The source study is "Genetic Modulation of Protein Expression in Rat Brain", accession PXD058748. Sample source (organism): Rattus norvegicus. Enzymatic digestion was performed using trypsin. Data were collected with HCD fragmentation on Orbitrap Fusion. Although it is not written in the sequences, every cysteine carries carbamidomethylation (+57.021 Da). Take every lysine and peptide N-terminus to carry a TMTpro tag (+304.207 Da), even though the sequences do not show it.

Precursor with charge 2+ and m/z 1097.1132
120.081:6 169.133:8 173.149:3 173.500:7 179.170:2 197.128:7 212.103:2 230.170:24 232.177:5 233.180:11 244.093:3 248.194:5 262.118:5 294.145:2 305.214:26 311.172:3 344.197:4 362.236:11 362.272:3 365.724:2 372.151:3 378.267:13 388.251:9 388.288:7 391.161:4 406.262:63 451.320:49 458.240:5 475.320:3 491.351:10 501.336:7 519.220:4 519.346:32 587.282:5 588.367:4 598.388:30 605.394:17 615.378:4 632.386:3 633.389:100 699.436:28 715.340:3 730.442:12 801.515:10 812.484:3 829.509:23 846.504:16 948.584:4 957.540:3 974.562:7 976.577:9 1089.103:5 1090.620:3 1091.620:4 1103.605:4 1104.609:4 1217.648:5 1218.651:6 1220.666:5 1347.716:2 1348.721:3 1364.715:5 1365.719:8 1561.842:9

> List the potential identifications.
TLNPVFNEQFTFK (prob. 99%)

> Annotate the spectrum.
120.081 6 imm(F)
169.133 8 int(PV-CO)
173.149 3 n/a
173.500 7 n/a
179.170 2 n/a
197.128 7 int(PV)
212.103 2 int(NP)
230.170 24 n/a
232.177 5 n/a
233.180 11 n/a
244.093 3 int(NE)
248.194 5 n/a
262.118 5 int(FN)
294.145 2 n/a
305.214 26 tag ion
311.172 3 int(NPV)
344.197 4 int(PVF)
362.236 11 n/a
362.272 3 n/a
365.724 2 n/a
372.151 3 int(NEQ)
378.267 13 a1
388.251 9 n/a
388.288 7 n/a
391.161 4 int(FNE)
406.262 63 b1
451.320 49 y1
458.240 5 int(NPVF)
475.320 3 n/a
491.351 10 a2
501.336 7 b2-H2O
519.220 4 int(FNEQ)
519.346 32 b2
587.282 5 int(PVFNE)
588.367 4 n/a
598.388 30 y2
605.394 17 a3
615.378 4 b3-H2O
632.386 3 n/a
633.389 100 b3
699.436 28 y3
715.340 3 int(PVFNEQ)
730.442 12 b4
801.515 10 a5
812.484 3 b5-NH3
829.509 23 b5
846.504 16 y4
948.584 4 a6
957.540 3 y5-NH3
974.562 7 y5
976.577 9 b6
1089.103 5 n/a
1090.620 3 b7
1091.620 4 b7 isotope
1103.605 4 y6
1104.609 4 y6 isotope
1217.648 5 y7
1218.651 6 y7 isotope
1220.666 5 n/a
1347.716 2 b9
1348.721 3 b9 isotope
1364.715 5 y8
1365.719 8 y8 isotope
1561.842 9 n/a

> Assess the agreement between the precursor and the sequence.
The calculated m/z equals 1097.1136; accordingly, the error equals -0.4 ppm.

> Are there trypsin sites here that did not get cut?
It has none.

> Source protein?
Synaptotagmin-1 (Syt1, P21707), residues 201 to 213.

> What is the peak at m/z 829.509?
m/z 829.509 corresponds to b5, i.e. the first 5 residues (TLNPV), charge 1+.